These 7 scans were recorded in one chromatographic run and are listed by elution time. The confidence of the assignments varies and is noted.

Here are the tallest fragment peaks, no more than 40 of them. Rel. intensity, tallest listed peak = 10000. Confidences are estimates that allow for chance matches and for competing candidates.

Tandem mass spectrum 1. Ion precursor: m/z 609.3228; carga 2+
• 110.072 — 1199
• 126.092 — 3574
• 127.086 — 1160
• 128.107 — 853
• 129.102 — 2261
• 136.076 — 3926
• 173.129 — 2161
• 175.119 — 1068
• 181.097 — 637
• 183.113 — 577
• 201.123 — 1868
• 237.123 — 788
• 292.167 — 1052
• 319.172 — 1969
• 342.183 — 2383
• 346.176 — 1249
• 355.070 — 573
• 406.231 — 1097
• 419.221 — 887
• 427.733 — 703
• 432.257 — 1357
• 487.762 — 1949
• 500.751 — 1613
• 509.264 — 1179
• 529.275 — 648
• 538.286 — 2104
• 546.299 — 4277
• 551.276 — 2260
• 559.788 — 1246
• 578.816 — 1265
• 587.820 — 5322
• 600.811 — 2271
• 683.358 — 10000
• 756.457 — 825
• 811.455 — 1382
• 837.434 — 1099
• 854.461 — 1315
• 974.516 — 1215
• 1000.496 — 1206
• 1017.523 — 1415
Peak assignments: 110.072 imm. H, 136.076 imm. Y, 173.129 a2, 175.119 y1, 183.113 b2-H2O, 201.123 b2, 319.172 y3, 342.183 y6++, 346.176 b3-H2O, 419.221 y7-NH3++, 427.733 y7++, 432.257 y4, 500.751 y8-NH3++, 509.264 y8++, 529.275 y5-NH3, 546.299 y5, 551.276 y9-NH3++, 559.788 y9++, 600.811 p-NH3++, 683.358 y6, 837.434 y7-NH3, 854.461 y7, 1000.496 y8-NH3, 1017.523 y8
Interpretation: VTYK(+43.01)HNIGSR, probable, 90%
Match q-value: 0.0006; Species: Streptomyces coelicolor

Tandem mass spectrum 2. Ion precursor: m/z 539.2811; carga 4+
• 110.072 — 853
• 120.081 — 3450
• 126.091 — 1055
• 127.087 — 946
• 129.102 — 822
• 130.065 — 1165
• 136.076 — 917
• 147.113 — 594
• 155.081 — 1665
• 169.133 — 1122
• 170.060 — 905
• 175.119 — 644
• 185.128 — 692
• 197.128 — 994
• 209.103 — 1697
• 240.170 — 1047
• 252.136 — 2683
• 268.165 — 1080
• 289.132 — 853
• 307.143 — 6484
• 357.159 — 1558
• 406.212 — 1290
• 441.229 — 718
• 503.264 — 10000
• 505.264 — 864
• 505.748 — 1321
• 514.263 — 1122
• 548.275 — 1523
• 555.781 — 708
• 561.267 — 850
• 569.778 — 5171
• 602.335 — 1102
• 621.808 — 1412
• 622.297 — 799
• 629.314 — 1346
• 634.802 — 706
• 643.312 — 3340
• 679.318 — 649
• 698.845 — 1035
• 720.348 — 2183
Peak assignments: 110.072 imm. H, 120.081 imm. F, 127.087 int(PG-CO), 129.102 y1-H2O, 147.113 y1, 155.081 int(PG), 169.133 int(VP-CO), 197.128 int(VP), 209.103 b2, 252.136 y4++, 268.165 int(PGL), 289.132 y2-H2O, 307.143 y2, 357.159 int(PVC(+57.02)), 406.212 y3, 441.229 b7++, 503.264 y4, 505.748 b8++, 561.267 b9-NH3++, 569.778 b9++, 602.335 y5, 634.802 b10-NH3++, 643.312 b10++, 720.348 b12++
Interpretation: AHHK(+43.01)HVQEQFPGLVPVC(+57.02)K, likely, 80% / another sequence or form, unlikely, 20%

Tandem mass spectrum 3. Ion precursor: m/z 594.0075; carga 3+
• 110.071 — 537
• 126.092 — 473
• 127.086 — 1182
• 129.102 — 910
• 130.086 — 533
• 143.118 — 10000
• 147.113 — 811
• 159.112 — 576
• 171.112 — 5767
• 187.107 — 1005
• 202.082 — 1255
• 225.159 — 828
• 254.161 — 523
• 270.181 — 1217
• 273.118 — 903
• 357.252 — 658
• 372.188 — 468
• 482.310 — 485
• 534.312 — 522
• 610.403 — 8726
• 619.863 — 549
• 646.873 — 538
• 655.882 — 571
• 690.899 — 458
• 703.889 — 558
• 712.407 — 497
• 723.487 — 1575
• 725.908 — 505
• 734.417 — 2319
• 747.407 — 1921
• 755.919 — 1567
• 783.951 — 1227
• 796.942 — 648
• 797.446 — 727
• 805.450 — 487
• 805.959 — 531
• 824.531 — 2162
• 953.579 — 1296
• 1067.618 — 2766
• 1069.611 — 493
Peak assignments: 129.102 y1-H2O, 130.086 y1-NH3, 143.118 a2, 147.113 y1, 159.112 int(VS-CO), 171.112 b2, 187.107 int(VS), 202.082 int(SN), 254.161 int(PR), 270.181 b3, 273.118 int(SNA), 357.252 y3, 372.188 int(VSNA), 534.312 y9++, 610.403 y5, 619.863 y10++, 646.873 y11-NH3++, 703.889 y12-NH3++, 712.407 y12++, 723.487 y6, 747.407 y13-NH3++, 755.919 y13++, 796.942 y14-NH3++, 797.446 y14-NH3++ M+1, 805.450 y14++, 824.531 y7, 953.579 y8, 1067.618 y9
Interpretation: GLVSNAK(+43.01)NETIPRPIK, probable, 90%
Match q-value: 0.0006; Species: Streptomyces coelicolor

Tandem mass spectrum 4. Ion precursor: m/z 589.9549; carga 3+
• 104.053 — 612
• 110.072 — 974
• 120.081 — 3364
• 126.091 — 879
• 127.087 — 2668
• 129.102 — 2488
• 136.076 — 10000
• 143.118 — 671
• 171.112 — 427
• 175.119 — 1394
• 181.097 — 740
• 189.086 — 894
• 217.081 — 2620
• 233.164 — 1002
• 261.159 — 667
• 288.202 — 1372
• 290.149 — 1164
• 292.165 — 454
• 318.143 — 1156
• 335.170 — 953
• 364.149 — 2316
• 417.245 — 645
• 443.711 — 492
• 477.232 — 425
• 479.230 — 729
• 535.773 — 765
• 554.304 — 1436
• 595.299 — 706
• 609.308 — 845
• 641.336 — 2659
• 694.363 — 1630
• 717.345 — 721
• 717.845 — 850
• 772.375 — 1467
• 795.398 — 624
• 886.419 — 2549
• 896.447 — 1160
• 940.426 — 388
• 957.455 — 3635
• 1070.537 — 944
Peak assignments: 104.053 imm. M, 110.072 imm. H, 120.081 imm. F, 136.076 imm. Y, 175.119 y1, 189.086 int(SE-CO), 217.081 int(SE), 233.164 int(FL-CO), 261.159 int(FL), 288.202 y2, 318.143 b2-NH3, 335.170 b2, 364.149 int(SEF), 417.245 y3, 443.711 y7++, 477.232 int(SEFL), 479.230 y8++, 535.773 y9++, 554.304 y4, 609.308 y10++, 641.336 y5, 717.345 y12++, 717.845 y12++ M+1, 772.375 y6, 886.419 y7, 940.426 y8-NH3, 957.455 y8, 1070.537 y9
Interpretation: YK(+43.01)SEFLANMSHELR, probable, 90%

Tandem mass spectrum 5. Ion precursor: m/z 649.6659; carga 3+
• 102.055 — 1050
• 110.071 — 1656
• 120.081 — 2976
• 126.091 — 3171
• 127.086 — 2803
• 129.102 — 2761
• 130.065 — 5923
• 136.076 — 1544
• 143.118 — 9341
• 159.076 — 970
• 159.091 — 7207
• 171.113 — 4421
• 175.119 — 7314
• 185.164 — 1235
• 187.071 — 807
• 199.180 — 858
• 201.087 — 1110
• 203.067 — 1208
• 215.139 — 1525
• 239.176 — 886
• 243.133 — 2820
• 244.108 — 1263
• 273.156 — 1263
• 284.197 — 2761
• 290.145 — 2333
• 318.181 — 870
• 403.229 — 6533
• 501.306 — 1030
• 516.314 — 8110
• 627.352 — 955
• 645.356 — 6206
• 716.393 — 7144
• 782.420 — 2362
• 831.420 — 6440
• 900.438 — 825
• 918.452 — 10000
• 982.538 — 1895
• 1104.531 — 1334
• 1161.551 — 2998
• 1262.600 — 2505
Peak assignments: 102.055 imm. E, 126.091 imm. K(ac)-NH3, 143.118 a2, 159.076 int(TG), 159.091 imm. W, 171.113 b2, 175.119 y1, 187.071 int(DA), 201.087 int(AE), 203.067 int(SD), 215.139 int(IE-CO), 243.133 int(IE), 244.108 int(GW), 284.197 b3, 290.145 y2, 403.229 y3, 516.314 y4, 645.356 y5, 716.393 y6, 831.420 y7, 900.438 y8-H2O, 918.452 y8, 1104.531 y9, 1161.551 y10, 1262.600 y11
Interpretation: GLIETK(+42.01)TGWSDAEILDR as its M+1 isotope, confident, 99%
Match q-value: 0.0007; Species: Streptomyces coelicolor

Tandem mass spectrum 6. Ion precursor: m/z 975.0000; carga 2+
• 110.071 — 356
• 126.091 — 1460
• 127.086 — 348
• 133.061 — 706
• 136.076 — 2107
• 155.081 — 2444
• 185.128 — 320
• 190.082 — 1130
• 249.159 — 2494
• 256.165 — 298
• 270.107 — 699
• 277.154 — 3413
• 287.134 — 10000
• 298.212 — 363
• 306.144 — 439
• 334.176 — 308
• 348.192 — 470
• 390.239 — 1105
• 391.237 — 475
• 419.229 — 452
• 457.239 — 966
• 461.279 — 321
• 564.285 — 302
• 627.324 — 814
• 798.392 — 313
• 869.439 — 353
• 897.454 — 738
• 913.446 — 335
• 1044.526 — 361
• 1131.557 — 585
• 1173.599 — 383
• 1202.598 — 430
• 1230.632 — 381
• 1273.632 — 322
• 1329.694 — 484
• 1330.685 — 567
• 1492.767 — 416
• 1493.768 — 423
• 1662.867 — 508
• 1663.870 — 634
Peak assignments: 110.071 imm. H, 126.091 imm. K(ac)-NH3, 127.086 int(PG-CO), 133.061 y1, 136.076 imm. Y, 155.081 int(PG), 185.128 int(LA), 190.082 y2, 249.159 a2, 256.165 int(LAA), 270.107 y3-NH3, 277.154 b2, 287.134 y3, 298.212 int(LLA), 306.144 int(ASF), 334.176 int(YK(+42.01)), 390.239 b3, 457.239 y4, 461.279 b4, 913.446 y8, 1173.599 b11, 1230.632 b12, 1329.694 b13, 1492.767 b14, 1493.768 b14 M+1, 1662.867 b15, 1663.870 b15 M+1
Interpretation: YLLAASFGNVHGVYK(+42.01)PGN, confident, 98%
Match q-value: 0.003; Species: Streptomyces coelicolor; Peptide ends: one end was not made by the enzyme

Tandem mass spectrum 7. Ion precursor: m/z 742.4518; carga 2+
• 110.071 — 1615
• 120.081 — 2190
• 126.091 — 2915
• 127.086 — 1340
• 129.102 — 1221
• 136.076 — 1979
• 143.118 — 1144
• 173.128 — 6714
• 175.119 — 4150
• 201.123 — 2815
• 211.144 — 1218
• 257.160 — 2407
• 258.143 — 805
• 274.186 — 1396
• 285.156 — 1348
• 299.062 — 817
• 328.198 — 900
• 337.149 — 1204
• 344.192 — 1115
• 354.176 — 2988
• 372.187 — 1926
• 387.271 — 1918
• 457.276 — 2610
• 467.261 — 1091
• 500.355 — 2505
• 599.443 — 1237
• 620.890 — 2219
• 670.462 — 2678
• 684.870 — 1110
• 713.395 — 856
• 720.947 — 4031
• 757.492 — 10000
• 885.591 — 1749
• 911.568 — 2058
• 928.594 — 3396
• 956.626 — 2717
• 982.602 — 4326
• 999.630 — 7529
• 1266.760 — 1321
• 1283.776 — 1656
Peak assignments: 173.128 a2, 175.119 y1, 201.123 b2, 257.160 y2-NH3, 258.143 b3, 274.186 y2, 285.156 int(LGGG), 344.192 a5, 354.176 b5-H2O, 372.187 b5, 387.271 y3, 467.261 b6-H2O, 500.355 y4, 670.462 y6, 757.492 y7, 911.568 y8-NH3, 928.594 y8, 982.602 y9-NH3, 999.630 y9, 1266.760 y13-NH3, 1283.776 y13
Interpretation: SLGGGIAK(+43.01)SAVLLVR, probable, 90%
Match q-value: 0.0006; Species: Streptomyces coelicolor

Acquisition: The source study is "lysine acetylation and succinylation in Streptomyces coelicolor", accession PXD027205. The sample material stems from Streptomyces coelicolor. Mycelium from TSB with 50 mM glucose was lysed in urea buffer with deacetylase inhibitors, TCA-precipitated and trypsin-digested. Acetyl- or succinyl-lysine peptides were enriched with antibody beads and run by nanoLC-MS/MS, data-dependent top 20, on a Q Exactive Orbitrap. Conditions of this sample: strain: M145; material: mycelium cells; medium: TSB with 50 mM glucose; time: log phase, 2 days. Proteolysis was carried out with trypsin. Measured on Q Exactive HF-X (HCD).